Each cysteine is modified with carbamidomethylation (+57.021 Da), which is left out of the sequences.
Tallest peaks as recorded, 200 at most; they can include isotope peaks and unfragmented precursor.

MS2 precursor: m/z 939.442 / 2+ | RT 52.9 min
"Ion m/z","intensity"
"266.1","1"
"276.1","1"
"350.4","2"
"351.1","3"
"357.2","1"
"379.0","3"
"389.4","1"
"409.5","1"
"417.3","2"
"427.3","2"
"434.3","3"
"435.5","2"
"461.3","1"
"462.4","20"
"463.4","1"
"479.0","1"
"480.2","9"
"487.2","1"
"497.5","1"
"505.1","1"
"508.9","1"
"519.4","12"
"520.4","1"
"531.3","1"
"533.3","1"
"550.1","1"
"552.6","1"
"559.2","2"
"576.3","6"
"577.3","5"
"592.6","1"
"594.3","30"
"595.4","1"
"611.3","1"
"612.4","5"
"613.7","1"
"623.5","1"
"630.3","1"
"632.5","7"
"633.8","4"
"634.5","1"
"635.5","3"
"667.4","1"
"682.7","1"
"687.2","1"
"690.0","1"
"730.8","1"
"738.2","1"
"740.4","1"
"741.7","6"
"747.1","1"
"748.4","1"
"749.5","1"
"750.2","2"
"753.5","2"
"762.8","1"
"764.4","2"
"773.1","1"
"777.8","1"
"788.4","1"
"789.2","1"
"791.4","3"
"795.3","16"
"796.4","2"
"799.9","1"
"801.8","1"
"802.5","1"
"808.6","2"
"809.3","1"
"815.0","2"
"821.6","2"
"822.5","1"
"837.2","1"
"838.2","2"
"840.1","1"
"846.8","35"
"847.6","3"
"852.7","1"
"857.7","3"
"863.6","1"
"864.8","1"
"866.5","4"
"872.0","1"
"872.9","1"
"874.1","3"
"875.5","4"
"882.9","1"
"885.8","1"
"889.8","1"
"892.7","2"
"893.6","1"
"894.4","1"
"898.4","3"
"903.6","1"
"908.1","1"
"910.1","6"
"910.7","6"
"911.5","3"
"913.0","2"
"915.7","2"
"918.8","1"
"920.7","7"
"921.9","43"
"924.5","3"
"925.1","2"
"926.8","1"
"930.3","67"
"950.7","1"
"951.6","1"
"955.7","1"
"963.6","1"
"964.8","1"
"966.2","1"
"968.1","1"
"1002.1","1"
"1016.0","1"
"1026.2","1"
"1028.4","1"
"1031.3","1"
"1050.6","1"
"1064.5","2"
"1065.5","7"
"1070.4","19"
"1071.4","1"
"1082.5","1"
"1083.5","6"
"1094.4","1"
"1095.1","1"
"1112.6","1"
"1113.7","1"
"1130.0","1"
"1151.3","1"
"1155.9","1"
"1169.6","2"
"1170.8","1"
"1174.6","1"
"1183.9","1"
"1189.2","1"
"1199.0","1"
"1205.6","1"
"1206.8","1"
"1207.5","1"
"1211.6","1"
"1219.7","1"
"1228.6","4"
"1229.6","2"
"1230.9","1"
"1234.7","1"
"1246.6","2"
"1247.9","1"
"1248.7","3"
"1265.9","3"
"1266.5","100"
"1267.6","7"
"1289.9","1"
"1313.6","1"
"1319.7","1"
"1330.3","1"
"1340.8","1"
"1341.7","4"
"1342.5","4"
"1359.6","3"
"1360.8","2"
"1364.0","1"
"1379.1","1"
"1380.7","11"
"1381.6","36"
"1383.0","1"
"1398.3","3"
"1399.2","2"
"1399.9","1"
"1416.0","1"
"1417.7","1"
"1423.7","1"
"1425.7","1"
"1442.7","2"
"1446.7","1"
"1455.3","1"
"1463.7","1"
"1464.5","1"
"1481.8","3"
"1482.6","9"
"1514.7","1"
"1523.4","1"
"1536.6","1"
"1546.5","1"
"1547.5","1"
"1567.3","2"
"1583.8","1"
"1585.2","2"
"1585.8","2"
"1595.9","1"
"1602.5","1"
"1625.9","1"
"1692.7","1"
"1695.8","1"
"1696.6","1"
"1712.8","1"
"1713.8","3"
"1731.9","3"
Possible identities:
- QGPLTN(deam)PVCDYLGWEK (near certain, 98%)
Chemical formula: C84H124N20O27S
Calculated mass: 1876.8666 Da
Bond coverage: 10 of 15
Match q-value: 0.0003
Observed mass: 1876.869 Da
Order not shown by the fragments: P3-L4, P7-V8, C9-D10, W14-K16
Annotated peaks:
462.4: y3 +WEK
519.4: y4 +G
632.5: y5 +L
795.3: y6 +Y
1070.4: y8 +CD
1266.5: y10 +PV
633.8: y10(2+)
1381.6: y11 +N(deam)
1482.6: y12 +T
846.8: y14(2+) +PL
875.5: y15(2+) +G
612.4: b6
808.6: b8 +PV
1083.5: b10 +CD
1246.6: b11 +Y
1359.6: b12 +L
1248.7: y10-18
480.2: b5-17
594.3: b6-18
791.4: b8-17
1065.5: b10-18
1228.6: b11-18
1341.7: b12-18
1342.5: b12-17
1713.8: b15-18
930.3: p-18(2+)
463.4: y3 isotope
520.4: y4 isotope
595.4: b6-18 isotope
796.4: y6 isotope
1071.4: y8 isotope
1267.6: y10 isotope
1360.8: b12 isotope

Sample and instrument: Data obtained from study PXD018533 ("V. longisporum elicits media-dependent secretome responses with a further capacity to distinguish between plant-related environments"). The biological source of the sample is Verticillium longisporum. Recorded for this sample: strain: Vl43; material: culture supernatant (exoproteome); medium: simulated xylem medium; time: 4 days in test medium after 4 days pre-culture. Protease used: trypsin. The mass spectrometer used was LTQ Orbitrap Velos, with CID as the fragmentation method. Expect fragment mass errors of up to 0.5 m/z.